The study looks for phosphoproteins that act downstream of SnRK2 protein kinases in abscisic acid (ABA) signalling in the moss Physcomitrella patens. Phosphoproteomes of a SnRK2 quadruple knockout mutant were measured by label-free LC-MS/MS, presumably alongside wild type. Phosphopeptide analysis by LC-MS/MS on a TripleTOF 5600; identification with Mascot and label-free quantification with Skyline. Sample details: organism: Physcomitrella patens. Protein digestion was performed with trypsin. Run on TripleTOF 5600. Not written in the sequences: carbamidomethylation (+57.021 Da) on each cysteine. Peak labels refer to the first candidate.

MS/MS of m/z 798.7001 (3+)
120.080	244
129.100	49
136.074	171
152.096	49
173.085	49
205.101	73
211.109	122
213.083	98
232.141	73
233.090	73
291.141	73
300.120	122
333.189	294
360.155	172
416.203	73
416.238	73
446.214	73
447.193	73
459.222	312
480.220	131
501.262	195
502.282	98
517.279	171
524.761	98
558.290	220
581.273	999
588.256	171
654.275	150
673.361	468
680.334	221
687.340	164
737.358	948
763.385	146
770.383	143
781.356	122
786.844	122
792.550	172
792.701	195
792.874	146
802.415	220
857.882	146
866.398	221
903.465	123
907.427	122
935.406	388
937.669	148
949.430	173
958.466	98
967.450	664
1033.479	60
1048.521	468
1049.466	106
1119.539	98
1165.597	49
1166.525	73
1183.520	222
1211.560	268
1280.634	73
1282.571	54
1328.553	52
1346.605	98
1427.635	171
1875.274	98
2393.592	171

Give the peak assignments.
232.141	y2
333.189	y3
480.220	y4
581.273	y5
291.141	y5(2+)
680.334	y6
737.358	y7
866.398	y8
967.450	y9
1183.520	y11
1346.605	y12
459.222	b4
558.290	b5
687.340	b6
935.406	b8
1048.521	b9
1211.560	b10
1427.635	b12
673.361	y7-64
949.430	y9-18
1328.553	y12-18
770.383	b7-18
792.701	precursor-18(3+)
360.155	internal PDF
120.080	imm. F
136.074	imm. Y

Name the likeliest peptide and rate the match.
VPDFVETM[Oxidation]IYSETEGVTM[Oxidation]TGR (confidence 99%)